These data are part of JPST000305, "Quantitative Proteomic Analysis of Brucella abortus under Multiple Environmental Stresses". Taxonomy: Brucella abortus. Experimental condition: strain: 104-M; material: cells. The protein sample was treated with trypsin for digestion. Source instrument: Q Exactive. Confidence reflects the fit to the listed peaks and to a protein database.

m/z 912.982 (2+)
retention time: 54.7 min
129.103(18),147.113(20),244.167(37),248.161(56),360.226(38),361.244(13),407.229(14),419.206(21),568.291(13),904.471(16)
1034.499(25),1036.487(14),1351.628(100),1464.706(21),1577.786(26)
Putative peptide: RFDTVQMGVTTDILTK (fairly high)
PTMs: none
Backbone bonds with an ion: 7 of 15
Taxon: Brucella abortus
Precursor neutral mass: 1823.949 Da
Order taken from the database: R1-D3, T4-V9, T11-D12
Matched peaks: {"y1-18": 129.103, "y1": 147.113, "y2": 248.161, "y3": 361.244, "b3": 419.206, "b10^2": 568.291, "prec-17^2": 904.471, "b9": 1034.499, "b12": 1351.628, "b13": 1464.706, "b14": 1577.786}